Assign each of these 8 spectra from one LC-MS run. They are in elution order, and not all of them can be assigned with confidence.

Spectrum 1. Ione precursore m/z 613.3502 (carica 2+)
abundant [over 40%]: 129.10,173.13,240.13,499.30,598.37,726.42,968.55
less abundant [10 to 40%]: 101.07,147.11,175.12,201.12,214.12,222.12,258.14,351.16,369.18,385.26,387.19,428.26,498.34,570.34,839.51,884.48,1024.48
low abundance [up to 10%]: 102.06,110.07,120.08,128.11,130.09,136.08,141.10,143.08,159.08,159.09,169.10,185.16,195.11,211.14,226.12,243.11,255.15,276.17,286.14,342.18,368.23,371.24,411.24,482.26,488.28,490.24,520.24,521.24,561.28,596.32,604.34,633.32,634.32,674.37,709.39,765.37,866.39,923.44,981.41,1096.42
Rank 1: EKELQVAGPVR - 75%
Fragment assignments:
- 240.13: b2-H2O
- 499.30: y5
- 598.37: y6
- 726.42: y7
- 968.55: y9
- 175.12: y1
- 839.51: y8
- 428.26: y4
- 387.19: b3
- 369.18: b3-H2O
- 101.07: imm Q
- 258.14: b2
- 482.26: b4-H2O
- 371.24: y3
- 411.24: y4-NH3
- 102.06: a1
- 226.12: int. AGP
- 604.34: parent-H2O^2

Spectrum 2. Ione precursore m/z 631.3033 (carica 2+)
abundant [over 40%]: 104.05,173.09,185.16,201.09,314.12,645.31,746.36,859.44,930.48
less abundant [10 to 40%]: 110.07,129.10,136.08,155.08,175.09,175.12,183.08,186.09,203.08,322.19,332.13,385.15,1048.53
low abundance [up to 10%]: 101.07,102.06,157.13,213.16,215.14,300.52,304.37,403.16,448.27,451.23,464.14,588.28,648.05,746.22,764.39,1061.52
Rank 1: unassigned

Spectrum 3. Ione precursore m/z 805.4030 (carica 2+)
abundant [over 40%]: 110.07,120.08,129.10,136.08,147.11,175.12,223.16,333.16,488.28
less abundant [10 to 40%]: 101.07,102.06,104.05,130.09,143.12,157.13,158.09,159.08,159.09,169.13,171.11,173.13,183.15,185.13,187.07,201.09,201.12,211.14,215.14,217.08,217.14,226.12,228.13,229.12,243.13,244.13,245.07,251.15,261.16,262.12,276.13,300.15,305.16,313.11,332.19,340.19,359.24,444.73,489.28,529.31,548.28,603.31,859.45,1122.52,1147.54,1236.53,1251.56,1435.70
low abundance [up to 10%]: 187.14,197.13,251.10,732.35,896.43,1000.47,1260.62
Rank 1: unknown

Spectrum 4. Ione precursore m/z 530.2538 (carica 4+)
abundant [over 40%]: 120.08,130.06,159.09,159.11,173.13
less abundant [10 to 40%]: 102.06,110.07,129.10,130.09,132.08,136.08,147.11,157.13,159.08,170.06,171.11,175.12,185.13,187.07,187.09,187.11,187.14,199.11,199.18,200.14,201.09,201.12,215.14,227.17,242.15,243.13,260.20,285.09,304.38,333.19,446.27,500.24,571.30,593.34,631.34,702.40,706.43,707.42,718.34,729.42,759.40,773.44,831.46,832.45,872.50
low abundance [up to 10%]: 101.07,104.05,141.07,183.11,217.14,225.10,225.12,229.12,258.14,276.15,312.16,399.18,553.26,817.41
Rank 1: TPTEAAWDAEDSHIFLSAR with an M+1 precursor - 90%
Calculated monoisotopic mass: 2115.9861 Da
Fragment assignments:
- 159.09: imm W
- 120.08: imm F
- 593.34: y5
- 175.12: y1
- 110.07: imm H
- 706.43: y6
- 102.06: imm E
- 446.27: y4
- 333.19: y3
- 199.11: b2
- 171.11: a2
- 500.24: b5
- 553.26: b6-H2O
- 399.18: int. PTEA

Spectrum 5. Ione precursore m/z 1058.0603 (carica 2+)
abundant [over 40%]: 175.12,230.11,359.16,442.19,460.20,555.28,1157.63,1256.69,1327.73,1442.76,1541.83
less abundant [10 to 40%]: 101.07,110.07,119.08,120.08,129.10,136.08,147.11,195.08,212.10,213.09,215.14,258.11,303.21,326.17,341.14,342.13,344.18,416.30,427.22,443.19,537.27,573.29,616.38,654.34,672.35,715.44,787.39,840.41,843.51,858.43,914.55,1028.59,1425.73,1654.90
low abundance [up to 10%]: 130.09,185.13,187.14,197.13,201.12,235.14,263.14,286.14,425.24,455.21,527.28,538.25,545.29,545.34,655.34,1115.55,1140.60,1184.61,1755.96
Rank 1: unassigned

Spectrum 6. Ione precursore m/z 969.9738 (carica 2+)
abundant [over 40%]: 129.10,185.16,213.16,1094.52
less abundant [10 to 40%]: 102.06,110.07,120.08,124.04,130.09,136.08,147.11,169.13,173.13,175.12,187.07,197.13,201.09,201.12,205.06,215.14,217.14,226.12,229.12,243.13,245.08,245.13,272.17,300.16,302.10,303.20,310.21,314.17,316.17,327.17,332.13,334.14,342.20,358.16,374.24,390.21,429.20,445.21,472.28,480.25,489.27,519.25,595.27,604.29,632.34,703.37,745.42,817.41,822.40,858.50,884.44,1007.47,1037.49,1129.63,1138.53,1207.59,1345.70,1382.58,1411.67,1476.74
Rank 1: GM[+15.9949]VSAMSEGDVLILENTR with an M+1 precursor - 85%
Calculated monoisotopic mass: 1936.9234 Da
Fragment assignments:
- 205.06: b2
- 175.12: y1
- 632.34: y5
- 1345.70: y12
- 1129.63: y10
- 1476.74: y13
- 519.25: y4
- 102.06: imm E
- 745.42: y6
- 327.17: b4-CH4SO
- 858.50: y7
- 390.21: y3

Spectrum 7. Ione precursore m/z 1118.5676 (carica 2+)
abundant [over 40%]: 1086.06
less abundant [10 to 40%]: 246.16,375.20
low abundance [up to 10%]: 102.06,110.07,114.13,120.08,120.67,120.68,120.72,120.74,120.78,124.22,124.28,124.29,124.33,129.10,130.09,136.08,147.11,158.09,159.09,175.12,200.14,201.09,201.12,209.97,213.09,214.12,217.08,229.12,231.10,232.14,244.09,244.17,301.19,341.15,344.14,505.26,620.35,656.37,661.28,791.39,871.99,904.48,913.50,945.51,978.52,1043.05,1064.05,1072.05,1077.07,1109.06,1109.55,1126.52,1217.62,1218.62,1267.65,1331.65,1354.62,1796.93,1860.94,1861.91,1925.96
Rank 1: AEEMKGIQEAIELLSTDEAR with an M+3 precursor - 75%
Fragment assignments:
- 375.20: y3
- 246.16: y2
- 175.12: y1
- 904.48: y8
- 201.09: b2
- 661.28: y6-NH3
- 158.09: y1-NH3
- 791.39: y7
- 102.06: imm E

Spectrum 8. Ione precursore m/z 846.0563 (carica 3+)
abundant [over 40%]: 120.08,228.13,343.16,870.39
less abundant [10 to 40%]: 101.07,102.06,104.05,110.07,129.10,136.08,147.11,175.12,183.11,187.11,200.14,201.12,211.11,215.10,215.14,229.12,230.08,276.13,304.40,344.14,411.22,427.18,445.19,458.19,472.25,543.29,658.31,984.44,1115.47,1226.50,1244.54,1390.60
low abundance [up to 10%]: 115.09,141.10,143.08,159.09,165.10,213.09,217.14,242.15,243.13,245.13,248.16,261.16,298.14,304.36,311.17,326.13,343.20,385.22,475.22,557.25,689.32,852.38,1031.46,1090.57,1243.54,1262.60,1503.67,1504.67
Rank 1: INDIDVETMLFQMNPDDASHTK with an M+2 precursor - 99%
Calculated monoisotopic mass: 2533.1465 Da
Fragment assignments:
- 343.16: b3
- 120.08: imm F
- 870.39: y8
- 228.13: b2
- 1115.47: y10
- 984.44: y9
- 104.05: imm M
- 230.08: int. ND
- 129.10: y1-H2O
- 1390.60: y12
- 201.12: int. DI-CO
- 344.14: int. DID
- 229.12: int. DI
- 276.13: int. FQ
- 101.07: imm Q
- 147.11: y1
- 110.07: imm H
- 543.29: y5
- 458.19: int. NDID
- 658.31: y6
- 1226.50: y11-NH3
- 211.11: b2-NH3
- 445.19: int. DVET
- 102.06: imm E
- 187.11: int. DV-CO
- 472.25: y4
- 427.18: y8-NH3^2
- 1244.54: y11 iso1
- 200.14: a2
- 215.10: int. DV
- 385.22: y3
- 852.38: y8-H2O
- 1504.67: y13 iso1
- 248.16: y2
- 475.22: int. ETML
- 213.09: int. PD
- 245.13: int. ML
- 1243.54: y11
- 217.14: int. ML-CO
- 326.13: b3-NH3
- 1503.67: y13
- 1031.46: b9
- 261.16: int. LF

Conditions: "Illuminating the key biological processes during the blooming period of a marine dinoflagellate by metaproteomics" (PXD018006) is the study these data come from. The sample was obtained from Prorocentrum donghaiense. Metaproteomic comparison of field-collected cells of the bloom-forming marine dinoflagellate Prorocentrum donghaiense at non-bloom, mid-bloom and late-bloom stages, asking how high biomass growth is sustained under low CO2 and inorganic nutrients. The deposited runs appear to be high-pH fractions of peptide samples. Conditions of this sample: material: cells (field phytoplankton); setting: coastal sea, dinoflagellate bloom area; extract: tryptic peptides, high-pH reversed-phase fraction. The enzyme used for digestion was trypsin. The fragmentation method was HCD, and the measurements were made on Q Exactive HF.